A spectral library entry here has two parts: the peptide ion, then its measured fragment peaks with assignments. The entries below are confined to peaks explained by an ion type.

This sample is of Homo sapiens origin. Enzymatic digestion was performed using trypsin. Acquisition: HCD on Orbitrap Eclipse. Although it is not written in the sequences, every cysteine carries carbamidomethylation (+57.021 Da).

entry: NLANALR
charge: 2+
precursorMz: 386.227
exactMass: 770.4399
mz_values: [175.1182,186.0872,200.1390,211.1071,228.1342,257.1257,271.1758,288.2035,299.1720,342.2119,359.2419,456.2541,473.2807,527.2906,544.3184,657.4001]
intensity_values: [238,56,626,33,110,51,44,49,47,31,56,48,319,48,999,90]
ann: ["y1","internal AN","a2","b2-NH3","b2","internal ANA","a3","y2","b3","y3-NH3","y3","y4-NH3","y4","y5-NH3","y5","y6"]
Match probability: 0.99

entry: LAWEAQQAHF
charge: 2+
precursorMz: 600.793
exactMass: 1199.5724
mz_values: [120.0802,157.1332,159.0912,185.1280,230.1289,258.1252,285.1318,288.1341,303.1451,316.1291,374.1813,485.2135,500.2282,502.2383,508.7376,613.2739,630.3000,701.3354,812.3674,830.3819,1016.4656,1087.4833]
intensity_values: [427,347,999,270,66,71,92,107,362,136,126,101,183,107,93,193,146,750,169,482,293,123]
ann: ["immonium F","a2","immonium W","b2","internal AW-CO","internal AW","y2-H2O","internal WE-CO","y2","internal WE","y3","y4-NH3","y8-NH3^2","y4","y8^2","y5-NH3","y5","y6","y7-H2O","y7","y8","y9"]
Match probability: 0.99

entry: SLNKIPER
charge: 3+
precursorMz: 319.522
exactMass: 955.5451
mz_values: [173.1279,175.1187,201.1258,243.1438,304.1602,321.7010,356.2267,378.7215,384.1886,401.2134,514.2969,642.3880]
intensity_values: [695,333,78,214,103,53,96,99,78,999,269,63]
ann: ["a2","y1","b2","internal NK","y2","y5^2","internal LNK","y6^2","y3-NH3","y3","y4","y5"]
Match probability: 0.99

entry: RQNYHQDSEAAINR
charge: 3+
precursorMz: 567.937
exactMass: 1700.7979
mz_values: [136.0757,175.1190,414.1983,471.7109,473.2796,493.2334,515.2343,534.2734,544.3171,561.9316,562.2689,571.2437,673.3589,699.3310,760.3946,875.4120,1003.4885]
intensity_values: [107,100,220,231,175,132,124,194,210,166,999,121,140,433,433,457,281]
ann: ["immonium Y","y1","b6^2","b7^2","y4","y9-H2O^2","b8^2","a4","y5","prec-H2O^3","b4","b9-NH3^2","y6","b5","y7","y8","y9"]
Match probability: 0.99

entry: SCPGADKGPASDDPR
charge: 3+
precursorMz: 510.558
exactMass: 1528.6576
mz_values: [155.0806,175.1185,220.0748,226.1178,244.1282,248.0692,254.1608,255.1442,272.1708,341.1443,387.1988,428.2038,469.2391,486.1804,526.2606,593.2766,641.8019,757.3473,814.3652,942.4637]
intensity_values: [35,71,72,55,22,133,13,32,999,88,11,16,69,13,46,18,78,49,103,16]
ann: ["internal PG","y1","a2","internal PGA","internal DK","b2","y2-H2O","y2-NH3","y2","internal PGAD","y3","y13^3","internal PGADK","internal PASDD","internal PGADKG","y12^2","y13^2","y7","y8","y9"]
Match probability: 0.99

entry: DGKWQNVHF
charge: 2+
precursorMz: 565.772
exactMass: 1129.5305
mz_values: [120.0808,159.0914,186.1233,283.1408,303.1440,315.1452,469.2268,479.7467,483.2286,487.2324,508.2551,516.2605,528.2516,627.2896,644.3243,712.3052,729.3265,811.3883,813.3642,828.3943,830.3947]
intensity_values: [412,188,642,313,999,196,152,181,147,236,316,216,194,302,159,138,139,166,174,345,991]
ann: ["immonium F","immonium W","internal GK","b3-H2O","y2","internal WQ","b4-H2O","y7^2","b8^2","b4","y8^2","y4","internal WQNV","y5-NH3","y5","b6-NH3","b6","b7-NH3","y6-NH3","b7","y6"]
Match probability: 0.99